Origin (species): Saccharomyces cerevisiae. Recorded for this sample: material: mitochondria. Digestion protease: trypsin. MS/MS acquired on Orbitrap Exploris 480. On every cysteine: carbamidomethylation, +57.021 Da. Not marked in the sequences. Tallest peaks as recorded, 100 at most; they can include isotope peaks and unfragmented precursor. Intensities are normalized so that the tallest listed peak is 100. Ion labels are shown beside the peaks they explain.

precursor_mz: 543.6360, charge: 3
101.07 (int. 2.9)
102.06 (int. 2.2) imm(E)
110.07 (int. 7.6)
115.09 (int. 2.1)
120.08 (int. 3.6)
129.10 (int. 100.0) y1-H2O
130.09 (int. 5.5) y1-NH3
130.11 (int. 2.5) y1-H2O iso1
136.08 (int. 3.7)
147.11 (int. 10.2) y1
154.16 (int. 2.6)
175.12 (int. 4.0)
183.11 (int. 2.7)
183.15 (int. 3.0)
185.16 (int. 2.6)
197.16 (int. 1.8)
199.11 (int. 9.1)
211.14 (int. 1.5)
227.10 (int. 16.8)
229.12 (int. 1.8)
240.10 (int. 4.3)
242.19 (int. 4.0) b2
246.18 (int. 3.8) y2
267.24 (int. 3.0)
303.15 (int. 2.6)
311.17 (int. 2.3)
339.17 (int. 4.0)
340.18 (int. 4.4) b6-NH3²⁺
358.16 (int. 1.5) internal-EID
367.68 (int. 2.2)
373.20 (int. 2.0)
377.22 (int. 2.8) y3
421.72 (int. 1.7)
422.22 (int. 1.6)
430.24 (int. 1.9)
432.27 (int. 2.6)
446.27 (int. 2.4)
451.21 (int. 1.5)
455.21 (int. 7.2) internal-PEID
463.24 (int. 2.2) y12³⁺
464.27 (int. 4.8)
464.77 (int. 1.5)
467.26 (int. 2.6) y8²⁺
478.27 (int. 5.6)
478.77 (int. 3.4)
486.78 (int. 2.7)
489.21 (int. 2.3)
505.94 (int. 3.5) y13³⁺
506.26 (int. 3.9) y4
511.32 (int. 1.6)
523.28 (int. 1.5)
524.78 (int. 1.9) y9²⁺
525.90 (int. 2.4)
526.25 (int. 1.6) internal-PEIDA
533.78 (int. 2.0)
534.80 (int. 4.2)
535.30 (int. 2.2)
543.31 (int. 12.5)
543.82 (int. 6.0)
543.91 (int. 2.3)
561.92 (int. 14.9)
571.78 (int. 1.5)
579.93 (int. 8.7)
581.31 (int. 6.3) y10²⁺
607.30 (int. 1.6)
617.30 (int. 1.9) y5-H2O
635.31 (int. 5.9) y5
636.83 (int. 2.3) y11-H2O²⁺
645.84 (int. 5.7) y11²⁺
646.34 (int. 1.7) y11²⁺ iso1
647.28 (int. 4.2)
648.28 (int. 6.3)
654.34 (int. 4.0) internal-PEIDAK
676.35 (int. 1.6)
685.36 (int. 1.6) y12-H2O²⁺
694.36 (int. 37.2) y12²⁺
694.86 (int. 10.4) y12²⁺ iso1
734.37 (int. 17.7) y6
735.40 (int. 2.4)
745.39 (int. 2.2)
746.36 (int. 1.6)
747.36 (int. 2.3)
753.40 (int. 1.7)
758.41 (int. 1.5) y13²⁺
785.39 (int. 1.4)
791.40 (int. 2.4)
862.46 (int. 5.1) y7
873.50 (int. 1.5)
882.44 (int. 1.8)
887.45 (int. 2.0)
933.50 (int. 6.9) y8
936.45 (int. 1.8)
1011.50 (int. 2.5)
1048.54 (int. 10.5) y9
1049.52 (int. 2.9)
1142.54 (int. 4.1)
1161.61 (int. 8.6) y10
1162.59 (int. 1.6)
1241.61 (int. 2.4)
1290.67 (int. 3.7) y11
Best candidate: IKPEIDAKVEEMVK - almost certain, 99%
Monoisotopic mass: 1627.8855 Da
Mass error: +0.4 ppm
Cleavages seen: 13 of 13
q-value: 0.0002
Protein: ATP synthase subunit d, mitochondrial (ATP7, P30902)
Neutral mass: 1627.886 Da